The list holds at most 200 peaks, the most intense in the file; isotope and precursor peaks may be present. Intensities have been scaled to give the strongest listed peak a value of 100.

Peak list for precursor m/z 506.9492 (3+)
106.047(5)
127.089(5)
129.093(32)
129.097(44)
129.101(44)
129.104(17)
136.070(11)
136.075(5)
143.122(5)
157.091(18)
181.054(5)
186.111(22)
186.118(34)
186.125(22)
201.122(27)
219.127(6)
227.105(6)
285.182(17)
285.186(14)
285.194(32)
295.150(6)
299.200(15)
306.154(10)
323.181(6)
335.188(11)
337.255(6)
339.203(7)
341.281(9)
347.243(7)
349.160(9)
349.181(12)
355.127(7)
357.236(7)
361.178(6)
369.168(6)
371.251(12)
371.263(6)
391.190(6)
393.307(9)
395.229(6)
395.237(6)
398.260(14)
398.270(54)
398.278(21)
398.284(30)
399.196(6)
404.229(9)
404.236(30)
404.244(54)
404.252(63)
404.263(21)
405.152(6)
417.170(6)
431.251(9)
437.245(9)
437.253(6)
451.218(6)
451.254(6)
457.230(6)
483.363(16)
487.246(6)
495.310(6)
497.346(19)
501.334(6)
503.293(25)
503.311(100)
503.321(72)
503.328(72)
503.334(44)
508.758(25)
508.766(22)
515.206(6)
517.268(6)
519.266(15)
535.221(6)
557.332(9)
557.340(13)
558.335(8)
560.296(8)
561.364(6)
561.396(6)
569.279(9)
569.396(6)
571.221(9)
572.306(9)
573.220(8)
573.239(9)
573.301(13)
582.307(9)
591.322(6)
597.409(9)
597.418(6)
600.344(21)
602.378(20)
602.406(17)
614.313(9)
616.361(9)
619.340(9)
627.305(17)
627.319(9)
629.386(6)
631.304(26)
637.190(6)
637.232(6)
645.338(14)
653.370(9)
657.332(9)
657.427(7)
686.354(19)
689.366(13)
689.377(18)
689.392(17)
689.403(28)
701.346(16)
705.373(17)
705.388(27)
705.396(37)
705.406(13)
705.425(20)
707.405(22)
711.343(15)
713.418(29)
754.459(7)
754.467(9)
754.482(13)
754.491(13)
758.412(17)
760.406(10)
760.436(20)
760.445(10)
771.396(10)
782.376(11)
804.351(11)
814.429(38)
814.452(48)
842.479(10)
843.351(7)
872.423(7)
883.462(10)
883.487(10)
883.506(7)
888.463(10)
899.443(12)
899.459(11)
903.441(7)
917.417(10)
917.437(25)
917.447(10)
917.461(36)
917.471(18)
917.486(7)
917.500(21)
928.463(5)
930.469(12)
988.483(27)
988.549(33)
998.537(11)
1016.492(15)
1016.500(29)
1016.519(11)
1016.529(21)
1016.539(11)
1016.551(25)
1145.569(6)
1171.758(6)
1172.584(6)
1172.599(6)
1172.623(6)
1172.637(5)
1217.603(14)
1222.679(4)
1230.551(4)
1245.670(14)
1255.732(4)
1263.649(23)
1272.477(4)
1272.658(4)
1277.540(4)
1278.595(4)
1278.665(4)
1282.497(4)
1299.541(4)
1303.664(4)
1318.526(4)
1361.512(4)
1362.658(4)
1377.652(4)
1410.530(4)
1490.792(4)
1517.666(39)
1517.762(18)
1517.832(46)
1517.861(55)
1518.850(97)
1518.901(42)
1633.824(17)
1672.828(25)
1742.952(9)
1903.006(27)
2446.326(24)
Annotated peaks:
| m/z | ion |
|---|---|
| 106.05 | y1 +S |
| 219.13 | y2 +I |
| 404.25 | y4 +GK |
| 503.32 | y5 +V |
| 602.38 | y6 +V |
| 705.40 | y7 +C |
| 557.34 | b5 |
| 686.35 | b6 +E |
| 814.43 | b7 +Q |
| 917.44 | b8 +C |
| 1016.50 | b9 +V |
| 508.76 | b9²⁺ |
| 1172.60 | b11 +VG |
| 707.41 | b13²⁺ +KI |
| 201.12 | y2-H2O |
| 399.20 | b7-NH3²⁺ |
| 899.44 | b8-H2O |
| 558.34 | b5+i |
Likeliest peptide: IKSLDEQCVVGKIS (99%)
Calculated monoisotopic mass: 1517.8123 Da
Precursor error: +8.8 ppm
Matched intensity: 14%
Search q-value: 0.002
From protein: Phospholipid scramblase 1 (PLSCR1, O15162)
Residues: 247-260
Species: Homo sapiens
Observed mass: 1517.826 Da
Stretches of unproven order: I1-D5

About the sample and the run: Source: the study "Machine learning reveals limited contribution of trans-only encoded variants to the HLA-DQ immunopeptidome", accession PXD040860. Sample from Homo sapiens. Conditions of this sample: run type: fraction series; strain: IHW09075; material: HLA-homozygous B lymphoblastoid cells; medium: RPMI with 15% fetal bovine serum and sodium pyruvate; extract: HLA-DQ-bound peptides (SPVL3 antibody affinity eluate); fraction: RP-HPLC fraction 20. Was there a digestion step? No, the peptides were measured without protease treatment. Mass spectrometer: TripleTOF 5600.